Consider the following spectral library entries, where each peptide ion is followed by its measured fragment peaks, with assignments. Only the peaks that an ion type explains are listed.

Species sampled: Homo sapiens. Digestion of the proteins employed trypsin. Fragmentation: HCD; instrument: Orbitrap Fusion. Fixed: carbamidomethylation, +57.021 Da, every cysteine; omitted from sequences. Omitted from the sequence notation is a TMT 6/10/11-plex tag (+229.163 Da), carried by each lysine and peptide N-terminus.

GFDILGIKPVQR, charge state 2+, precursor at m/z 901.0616
x = 175.119 relInt = 25 ion = y1, x = 230.170 relInt = 38 ion = intact tag, x = 287.191 relInt = 12 ion = b1, x = 406.264 relInt = 9 ion = a2, x = 434.260 relInt = 9 ion = b2, x = 499.298 relInt = 27 ion = y4
x = 549.287 relInt = 100 ion = b3, x = 626.918 relInt = 27 ion = y9^2, x = 651.914 relInt = 13 ion = b8^2, x = 662.371 relInt = 23 ion = b4, x = 775.455 relInt = 24 ion = b5, x = 813.999 relInt = 10 ion = b11^2
x = 832.481 relInt = 14 ion = b6, x = 856.559 relInt = 17 ion = y5, x = 892.055 relInt = 15 ion = precursor-18^2, x = 892.547 relInt = 94 ion = precursor-17^2, x = 945.561 relInt = 18 ion = b7, x = 969.641 relInt = 9 ion = y6
x = 1026.663 relInt = 47 ion = y7, x = 1139.746 relInt = 34 ion = y8, x = 1252.830 relInt = 66 ion = y9, x = 1302.818 relInt = 14 ion = b8, x = 1367.856 relInt = 16 ion = y10, x = 1514.921 relInt = 9 ion = y11
ID confidence: 99%

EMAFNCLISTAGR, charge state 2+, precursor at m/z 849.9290
x = 120.080 relInt = 15 ion = F immonium, x = 175.119 relInt = 39 ion = y1, x = 230.170 relInt = 100 ion = intact tag, x = 331.217 relInt = 18 ion = a1, x = 359.213 relInt = 45 ion = b1, x = 490.253 relInt = 33 ion = b2
x = 561.290 relInt = 35 ion = b3, x = 708.358 relInt = 28 ion = b4, x = 822.399 relInt = 20 ion = b5, x = 840.922 relInt = 39 ion = precursor-18^2, x = 841.420 relInt = 48 ion = precursor-17^2, x = 982.433 relInt = 32 ion = b6
x = 991.499 relInt = 28 ion = y9, x = 1095.519 relInt = 45 ion = b7, x = 1138.568 relInt = 36 ion = y10, x = 1208.601 relInt = 22 ion = b8, x = 1209.604 relInt = 46 ion = y11, x = 1340.646 relInt = 53 ion = y12
ID confidence: 99%

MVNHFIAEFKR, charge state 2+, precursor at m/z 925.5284
x = 175.119 relInt = 34 ion = y1, x = 230.170 relInt = 100 ion = intact tag, x = 361.210 relInt = 42 ion = b1, x = 460.279 relInt = 27 ion = b2, x = 574.324 relInt = 26 ion = b3, x = 679.447 relInt = 17 ion = y3
x = 683.384 relInt = 13 ion = a4, x = 711.381 relInt = 29 ion = b4, x = 858.449 relInt = 18 ion = b5, x = 916.519 relInt = 13 ion = precursor-18^2, x = 917.018 relInt = 90 ion = precursor-17^2, x = 971.532 relInt = 15 ion = b6
x = 992.609 relInt = 24 ion = y6, x = 1139.678 relInt = 28 ion = y7, x = 1276.743 relInt = 15 ion = y8, x = 1390.781 relInt = 29 ion = y9, x = 1489.853 relInt = 22 ion = y10, x = 1490.847 relInt = 23 ion = y10 M+1
ID confidence: 99%

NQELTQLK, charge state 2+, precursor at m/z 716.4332
x = 230.170 relInt = 69 ion = intact tag, x = 344.213 relInt = 28 ion = b1, x = 376.275 relInt = 100 ion = y1, x = 472.271 relInt = 21 ion = b2, x = 489.360 relInt = 26 ion = y2, x = 573.320 relInt = 10 ion = a3
x = 601.315 relInt = 45 ion = b3, x = 617.418 relInt = 21 ion = y3, x = 707.426 relInt = 20 ion = precursor-18^2, x = 707.922 relInt = 65 ion = precursor-17^2, x = 714.399 relInt = 28 ion = b4, x = 718.466 relInt = 35 ion = y4
x = 815.448 relInt = 23 ion = b5, x = 831.551 relInt = 29 ion = y5, x = 943.504 relInt = 31 ion = b6, x = 960.593 relInt = 17 ion = y6, x = 1056.590 relInt = 25 ion = b7, x = 1088.650 relInt = 14 ion = y7
ID confidence: 99%

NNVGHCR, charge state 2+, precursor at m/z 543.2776
x = 110.071 relInt = 10 ion = H immonium, x = 175.119 relInt = 36 ion = y1, x = 230.170 relInt = 20 ion = intact tag, x = 318.122 relInt = 12 ion = y2-17, x = 335.149 relInt = 10 ion = y2, x = 344.213 relInt = 18 ion = b1
x = 455.183 relInt = 9 ion = y3-17, x = 456.220 relInt = 11 ion = b6^2, x = 458.256 relInt = 21 ion = b2, x = 529.229 relInt = 18 ion = y4, x = 534.764 relInt = 100 ion = precursor-17^2, x = 557.323 relInt = 17 ion = b3
x = 614.344 relInt = 27 ion = b4, x = 628.297 relInt = 12 ion = y5, x = 723.411 relInt = 15 ion = a5, x = 742.342 relInt = 14 ion = y6, x = 751.406 relInt = 25 ion = b5
ID confidence: 99%

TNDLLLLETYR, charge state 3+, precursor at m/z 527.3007
x = 102.055 relInt = 4 ion = E immonium, x = 136.076 relInt = 6 ion = Y immonium, x = 175.119 relInt = 11 ion = y1, x = 199.180 relInt = 12 ion = int LL-28, x = 215.139 relInt = 3 ion = int LE-28, x = 227.175 relInt = 4 ion = int LL
x = 230.170 relInt = 8 ion = intact tag, x = 243.133 relInt = 3 ion = int LE, x = 321.156 relInt = 5 ion = y2-17, x = 338.182 relInt = 3 ion = y2, x = 422.204 relInt = 3 ion = y3-17, x = 439.229 relInt = 22 ion = y3
x = 445.261 relInt = 8 ion = b2, x = 550.261 relInt = 4 ion = y4-18, x = 560.288 relInt = 100 ion = b3, x = 568.273 relInt = 49 ion = y4, x = 673.372 relInt = 85 ion = b4, x = 681.357 relInt = 69 ion = y5
x = 758.461 relInt = 8 ion = a5, x = 786.457 relInt = 67 ion = b5, x = 794.442 relInt = 55 ion = y6, x = 899.540 relInt = 17 ion = b6, x = 907.524 relInt = 14 ion = y7
ID confidence: 99%